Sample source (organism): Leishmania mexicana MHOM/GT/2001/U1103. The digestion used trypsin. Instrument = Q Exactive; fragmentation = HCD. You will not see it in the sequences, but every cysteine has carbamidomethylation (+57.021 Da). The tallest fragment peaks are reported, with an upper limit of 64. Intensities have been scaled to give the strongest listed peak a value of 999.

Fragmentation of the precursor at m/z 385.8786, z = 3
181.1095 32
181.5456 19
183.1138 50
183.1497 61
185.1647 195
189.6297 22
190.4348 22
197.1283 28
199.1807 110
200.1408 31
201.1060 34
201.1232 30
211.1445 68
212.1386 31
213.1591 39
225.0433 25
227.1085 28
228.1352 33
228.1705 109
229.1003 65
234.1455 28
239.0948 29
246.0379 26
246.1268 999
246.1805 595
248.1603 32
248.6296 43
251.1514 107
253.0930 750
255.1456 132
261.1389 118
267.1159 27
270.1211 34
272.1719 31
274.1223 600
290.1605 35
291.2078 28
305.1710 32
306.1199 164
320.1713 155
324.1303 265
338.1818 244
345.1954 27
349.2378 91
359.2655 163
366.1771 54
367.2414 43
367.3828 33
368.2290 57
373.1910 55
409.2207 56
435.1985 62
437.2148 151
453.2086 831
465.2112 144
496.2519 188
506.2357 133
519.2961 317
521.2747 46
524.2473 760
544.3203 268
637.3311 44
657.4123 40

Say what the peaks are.
183.1138 b2-H2O | 201.1232 b2 | 227.1085 b4²⁺ | 228.1705 y2-H2O | 246.1805 y2 | 320.1713 b3-H2O | 324.1303 int HDA | 338.1818 b3 | 359.2655 y3 | 366.1771 int LHD | 373.1910 int CIV | 435.1985 b4-H2O | 437.2148 int LHDA | 453.2086 b4 | 496.2519 b9-H2O²⁺ | 506.2357 b5-H2O | 519.2961 y4 | 524.2473 b5 | 637.3311 b6

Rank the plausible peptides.
SLHDAICIVK
Assignment confidence: near certain, 99%
Alternative assignments: none

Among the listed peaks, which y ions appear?
y2, y3 and y4.

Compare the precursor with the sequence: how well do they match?
Calculated m/z 385.8779 implies an error of +1.9 ppm.

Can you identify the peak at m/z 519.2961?
The m/z 519.2961 peak is y4, meaning the last 4 residues (CIVK), charge 1+.

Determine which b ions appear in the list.
b2, b3, b4, b5 and b6.